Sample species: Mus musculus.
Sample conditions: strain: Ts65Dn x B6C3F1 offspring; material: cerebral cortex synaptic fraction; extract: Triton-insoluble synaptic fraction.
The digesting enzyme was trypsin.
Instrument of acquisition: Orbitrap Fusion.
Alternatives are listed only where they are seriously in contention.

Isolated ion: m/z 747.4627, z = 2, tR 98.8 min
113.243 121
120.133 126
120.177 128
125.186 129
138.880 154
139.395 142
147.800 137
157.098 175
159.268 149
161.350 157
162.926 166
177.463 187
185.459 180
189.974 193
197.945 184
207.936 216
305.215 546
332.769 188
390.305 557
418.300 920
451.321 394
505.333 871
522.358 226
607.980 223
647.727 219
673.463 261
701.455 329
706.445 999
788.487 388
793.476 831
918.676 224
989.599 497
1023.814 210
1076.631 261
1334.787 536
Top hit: (+304.21)-LSPVSPSAK(+304.21)
Estimated probability: 0.99
PTMs: a TMTpro tag on the N-terminus and a TMTpro tag on K9 | Mass error: -0.1 ppm | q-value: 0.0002 | Protein match: Ankyrin-2 (Ank2, Q8C8R3) | Position in protein: 1815-1823 | Taxon: Mus musculus
Peak labels:
| m/z | ion |
|---|---|
| 305.215 | tag ion |
| 390.305 | a1 |
| 418.300 | b1 |
| 451.321 | y1 |
| 505.333 | b2 |
| 522.358 | y2 |
| 673.463 | a4 |
| 701.455 | b4 |
| 706.445 | y4 |
| 788.487 | b5 |
| 793.476 | y5 |
| 989.599 | y7 |
| 1076.631 | y8 |